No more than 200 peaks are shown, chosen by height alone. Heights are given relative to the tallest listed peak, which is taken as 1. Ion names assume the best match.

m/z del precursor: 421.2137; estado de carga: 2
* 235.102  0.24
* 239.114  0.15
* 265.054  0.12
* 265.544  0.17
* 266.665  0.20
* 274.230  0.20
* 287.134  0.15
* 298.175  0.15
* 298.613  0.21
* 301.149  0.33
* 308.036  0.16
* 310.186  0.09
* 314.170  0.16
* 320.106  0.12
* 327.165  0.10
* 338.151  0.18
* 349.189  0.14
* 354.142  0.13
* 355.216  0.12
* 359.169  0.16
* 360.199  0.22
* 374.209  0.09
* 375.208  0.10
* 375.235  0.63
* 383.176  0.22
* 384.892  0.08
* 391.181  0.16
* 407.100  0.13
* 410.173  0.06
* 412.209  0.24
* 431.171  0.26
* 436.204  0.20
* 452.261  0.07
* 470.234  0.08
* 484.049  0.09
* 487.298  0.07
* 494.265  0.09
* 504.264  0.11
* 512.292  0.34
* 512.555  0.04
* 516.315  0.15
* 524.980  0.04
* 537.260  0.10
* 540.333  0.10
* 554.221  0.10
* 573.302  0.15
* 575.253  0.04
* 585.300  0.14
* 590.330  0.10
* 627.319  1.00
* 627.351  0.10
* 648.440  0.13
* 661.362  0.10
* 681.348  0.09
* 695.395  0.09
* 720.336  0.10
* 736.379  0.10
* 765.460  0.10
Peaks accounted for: 627.319 -> y5, 375.235 -> y3, 512.292 -> y4, 412.209 -> precursor-H2O 2+, 314.170 -> y5 2+, 554.221 -> b5
Shortlist:
* DVDHSLR, 0.95
Modifications: none
Elemental formula: C34H56N12O13
Theoretical neutral mass: 840.4090 Da
Precursor error: +4.6 ppm
Share of listed intensity explained: 26%
Taxon: Brucella abortus
Measured neutral mass: 840.413 Da

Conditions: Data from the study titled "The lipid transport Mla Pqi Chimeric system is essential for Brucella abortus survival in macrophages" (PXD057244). The specimen is from Brucella abortus. Recorded for this sample: material: cell lysate; extract: Strep-tag affinity pull-down of MpcA (MagStrep XT beads). The digestion used trypsin. Data acquired on timsTOF Pro.